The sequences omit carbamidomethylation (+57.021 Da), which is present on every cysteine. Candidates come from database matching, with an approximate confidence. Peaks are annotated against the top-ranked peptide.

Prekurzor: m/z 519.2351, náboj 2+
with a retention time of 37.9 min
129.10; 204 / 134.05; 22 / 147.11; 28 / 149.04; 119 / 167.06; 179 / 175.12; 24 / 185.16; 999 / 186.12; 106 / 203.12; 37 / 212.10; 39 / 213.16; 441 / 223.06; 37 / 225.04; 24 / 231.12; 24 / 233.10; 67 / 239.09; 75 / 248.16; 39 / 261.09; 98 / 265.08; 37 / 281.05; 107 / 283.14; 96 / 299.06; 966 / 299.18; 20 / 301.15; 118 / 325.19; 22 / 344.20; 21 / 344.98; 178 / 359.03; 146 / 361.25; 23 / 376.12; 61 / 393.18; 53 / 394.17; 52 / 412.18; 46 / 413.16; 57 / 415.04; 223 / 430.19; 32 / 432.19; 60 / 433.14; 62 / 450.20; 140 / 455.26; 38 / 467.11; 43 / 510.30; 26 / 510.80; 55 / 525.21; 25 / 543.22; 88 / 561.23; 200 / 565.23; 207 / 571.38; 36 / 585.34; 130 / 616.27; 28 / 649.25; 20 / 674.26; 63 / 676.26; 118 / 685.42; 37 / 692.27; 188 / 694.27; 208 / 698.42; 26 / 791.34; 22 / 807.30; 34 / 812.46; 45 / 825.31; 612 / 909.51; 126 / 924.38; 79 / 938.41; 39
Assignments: a2 = 185.16; y7 = 825.31; b2 = 213.16; y6 = 694.27; y5 = 565.23; y4 = 450.20; int DGK = 301.15; y6-H2O = 676.26; int GK = 186.12; int ME = 261.09; y8 = 924.38; int ME-CO = 233.10; int MEDG = 433.14; int MED = 376.12; y4-H2O = 432.19; y7^2 = 413.16; y3 = 393.18; y2 = 265.08; int VM-CO = 203.12; y7-H2O = 807.30; int EDGK = 430.19; int VM = 231.12; y1 = 134.05; b3 = 344.20
Best candidate: LVMEDGKMD
Match probability: 99%
Molecular formula: C42H72N10O16S2 | Mass error: -1.2 ppm | Share of listed intensity explained: 49% | Backbone bonds with an ion: 8 of 8 | Taxon: Homo sapiens | Measured neutral mass: 1036.456 Da | Order not fixed by the main ion series: none

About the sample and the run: Derived from Homo sapiens. Precursor fragmentation: HCD.